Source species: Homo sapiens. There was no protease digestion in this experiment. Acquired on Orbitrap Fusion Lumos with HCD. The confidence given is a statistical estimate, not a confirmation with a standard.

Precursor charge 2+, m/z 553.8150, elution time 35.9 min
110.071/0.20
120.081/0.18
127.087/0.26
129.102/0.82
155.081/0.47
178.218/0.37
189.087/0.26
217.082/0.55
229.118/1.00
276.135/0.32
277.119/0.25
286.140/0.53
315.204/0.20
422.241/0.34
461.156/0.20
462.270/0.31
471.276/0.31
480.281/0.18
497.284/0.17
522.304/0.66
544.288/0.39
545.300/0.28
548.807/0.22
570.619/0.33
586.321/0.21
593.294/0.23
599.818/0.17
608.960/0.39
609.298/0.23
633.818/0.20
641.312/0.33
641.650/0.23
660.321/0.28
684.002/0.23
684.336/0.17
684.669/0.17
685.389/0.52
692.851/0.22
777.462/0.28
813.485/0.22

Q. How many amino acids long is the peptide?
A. 9 residues.

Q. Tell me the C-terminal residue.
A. F, phenylalanine.

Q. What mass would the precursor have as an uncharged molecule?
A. Subtract 1.00728 from the m/z and multiply the result by 2: 1105.615 Da.

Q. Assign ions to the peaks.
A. 120.081 is imm. F, 189.087 is a2, 217.082 is b2, 276.135 is y2-H2O, 277.119 is y2-NH3, 422.241 is y3, 462.270 is b8-H2O^2, 471.276 is b8^2, 545.300 is precursor-NH3^2, 586.321 is b5, 685.389 is b6, 777.462 is y6, 813.485 is b7

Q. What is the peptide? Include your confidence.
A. SEIKQVKQF
P(correct): 99%

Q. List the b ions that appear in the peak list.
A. b2, b5, b6, b7 and b8.

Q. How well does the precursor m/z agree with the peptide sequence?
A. Against the calculated m/z of 553.8139, the error is +2.1 ppm.

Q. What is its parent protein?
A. E3 ubiquitin-protein ligase HECTD3 (HECTD3, Q5T447), residues 437 to 445.

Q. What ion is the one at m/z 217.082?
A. The signal at m/z 217.082 corresponds to b2, namely the first 2 residues (SE), charge 1+.